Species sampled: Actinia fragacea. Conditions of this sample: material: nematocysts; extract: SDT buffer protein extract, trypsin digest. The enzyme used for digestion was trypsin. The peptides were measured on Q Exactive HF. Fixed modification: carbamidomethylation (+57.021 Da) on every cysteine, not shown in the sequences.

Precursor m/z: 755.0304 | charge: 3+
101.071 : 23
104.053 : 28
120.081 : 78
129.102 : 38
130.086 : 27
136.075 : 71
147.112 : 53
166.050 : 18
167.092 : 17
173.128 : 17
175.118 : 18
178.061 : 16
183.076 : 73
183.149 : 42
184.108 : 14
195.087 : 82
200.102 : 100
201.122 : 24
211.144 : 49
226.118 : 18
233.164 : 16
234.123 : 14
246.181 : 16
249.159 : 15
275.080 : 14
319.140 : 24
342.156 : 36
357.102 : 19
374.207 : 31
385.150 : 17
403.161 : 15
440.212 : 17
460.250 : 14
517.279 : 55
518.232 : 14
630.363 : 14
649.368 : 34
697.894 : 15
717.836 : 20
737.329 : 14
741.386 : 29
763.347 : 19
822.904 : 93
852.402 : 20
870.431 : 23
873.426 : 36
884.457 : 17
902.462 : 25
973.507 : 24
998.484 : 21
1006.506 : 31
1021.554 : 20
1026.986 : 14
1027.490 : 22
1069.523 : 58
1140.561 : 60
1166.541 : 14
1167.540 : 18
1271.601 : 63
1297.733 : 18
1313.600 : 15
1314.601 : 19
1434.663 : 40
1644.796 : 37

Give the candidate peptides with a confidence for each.
AQNGFTPLYMAAQEGHSDVVK 99%

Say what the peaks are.
101.071 [imm(Q)], 104.053 [imm(M)], 120.081 [imm(F)], 129.102 [y1-18], 130.086 [y1-17], 136.075 [imm(Y)], 147.112 [y1], 167.092 [int(GH-28)], 173.128 [y3^2+], 183.076 [b2-17], 183.149 [int(PL-28)], 195.087 [int(GH)], 200.102 [b2], 211.144 [int(PL)], 246.181 [y2], 319.140 [int(NGF)], 374.207 [int(PLY)], 518.232 [b5], 717.836 [y13^2+], 741.386 [y7], 822.904 [y15^2+], 870.431 [y8], 873.426 [y16^2+], 998.484 [y9], 1069.523 [y10], 1140.561 [y11], 1271.601 [y12], 1434.663 [y13], 1644.796 [y15]

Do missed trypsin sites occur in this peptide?
It has none.

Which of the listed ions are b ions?
b2 and b5.

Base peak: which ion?
m/z 200.102 corresponds to b2, i.e. the first 2 residues (AQ), charge 1+.

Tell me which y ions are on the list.
y1, y2, y3, y7, y8, y9, y10, y11, y12, y13, y15 and y16.